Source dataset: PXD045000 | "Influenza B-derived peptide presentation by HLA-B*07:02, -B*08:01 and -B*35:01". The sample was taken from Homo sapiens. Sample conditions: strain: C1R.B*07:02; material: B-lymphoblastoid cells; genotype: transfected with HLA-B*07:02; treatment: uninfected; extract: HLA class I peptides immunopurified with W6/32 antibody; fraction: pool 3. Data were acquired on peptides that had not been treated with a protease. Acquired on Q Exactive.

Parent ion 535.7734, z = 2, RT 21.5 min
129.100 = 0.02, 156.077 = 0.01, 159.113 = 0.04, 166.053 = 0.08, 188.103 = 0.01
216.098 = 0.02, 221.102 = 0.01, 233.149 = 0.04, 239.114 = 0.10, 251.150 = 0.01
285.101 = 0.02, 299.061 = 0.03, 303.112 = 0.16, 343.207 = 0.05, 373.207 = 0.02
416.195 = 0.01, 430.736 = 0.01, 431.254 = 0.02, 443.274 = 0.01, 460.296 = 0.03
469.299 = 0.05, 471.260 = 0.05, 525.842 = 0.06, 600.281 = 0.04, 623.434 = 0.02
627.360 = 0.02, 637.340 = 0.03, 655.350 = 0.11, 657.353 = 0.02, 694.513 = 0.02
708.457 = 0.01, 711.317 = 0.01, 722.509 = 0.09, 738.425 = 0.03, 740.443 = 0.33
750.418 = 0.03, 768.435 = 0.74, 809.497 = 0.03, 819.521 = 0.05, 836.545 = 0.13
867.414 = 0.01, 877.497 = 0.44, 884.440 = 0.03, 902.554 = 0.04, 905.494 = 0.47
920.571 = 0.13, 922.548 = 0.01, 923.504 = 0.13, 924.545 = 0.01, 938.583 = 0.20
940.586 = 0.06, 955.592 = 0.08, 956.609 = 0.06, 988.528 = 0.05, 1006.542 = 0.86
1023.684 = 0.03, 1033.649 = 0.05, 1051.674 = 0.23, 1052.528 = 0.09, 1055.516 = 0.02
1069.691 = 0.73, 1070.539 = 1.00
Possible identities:
1. SVRQPSLHM[Oxidation] - very high, 99%
Mods: oxidation on M9
Calculated mass: 1069.5339 Da
Precursor error: -1.5 ppm
Bond coverage: 6 of 8
Precursor neutral mass: 1069.532 Da
Stretches of unproven order: S1-V2, P5-S6
Peaks accounted for:
166.053 y1
303.112 y2
416.195 y3
600.281 y5
884.440 y7
343.207 b3
655.350 b6
768.435 b7
905.494 b8
239.114 y2-CH4SO
285.101 y2-H2O
711.317 y6-NH3
867.414 y7-NH3
637.340 b6-H2O
750.418 b7-H2O
159.113 a2
627.360 a6
740.443 a7
877.497 a8
1070.539 precursor